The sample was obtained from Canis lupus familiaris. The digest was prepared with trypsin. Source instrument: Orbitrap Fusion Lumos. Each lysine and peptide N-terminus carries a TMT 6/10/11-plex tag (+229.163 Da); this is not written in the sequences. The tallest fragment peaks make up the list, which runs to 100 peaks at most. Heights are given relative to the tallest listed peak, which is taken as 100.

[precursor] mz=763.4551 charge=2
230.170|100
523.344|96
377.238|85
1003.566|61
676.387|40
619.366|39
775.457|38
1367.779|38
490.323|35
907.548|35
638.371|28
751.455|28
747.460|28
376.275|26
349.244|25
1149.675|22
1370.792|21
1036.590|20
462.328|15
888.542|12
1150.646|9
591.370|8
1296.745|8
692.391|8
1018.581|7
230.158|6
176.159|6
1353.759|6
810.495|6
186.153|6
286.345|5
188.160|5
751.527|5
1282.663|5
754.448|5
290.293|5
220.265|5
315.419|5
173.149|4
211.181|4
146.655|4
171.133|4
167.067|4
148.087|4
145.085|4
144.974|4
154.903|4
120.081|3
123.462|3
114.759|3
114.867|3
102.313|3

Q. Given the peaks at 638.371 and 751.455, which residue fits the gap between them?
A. The interval measures 113.084 and matches leucine or isoleucine (L/I), residue mass 113.084.

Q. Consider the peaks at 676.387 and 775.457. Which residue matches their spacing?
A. The spacing comes out at 99.070. That corresponds to valine (V), residue mass 99.068.

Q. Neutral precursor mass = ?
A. The m/z less the proton mass (1.00728), all multiplied by 2, is 1524.896 Da.

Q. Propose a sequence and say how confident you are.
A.
1. FIEGVLDFK, confident, 99%

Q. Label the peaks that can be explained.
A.
y1	376.275
y2	523.344
y3	638.371
y4	751.455
y6	907.548
y7	1036.590
y8	1149.675
b1	377.238
b2	490.323
b3	619.366
b4	676.387
b5	775.457
b6	888.542
b7	1003.566
y7-H2O	1018.581
a1	349.244
a2	462.328
a3	591.370
a5	747.460
precursor-H2O++	754.448
imm. F	120.081
cleaved tag	230.170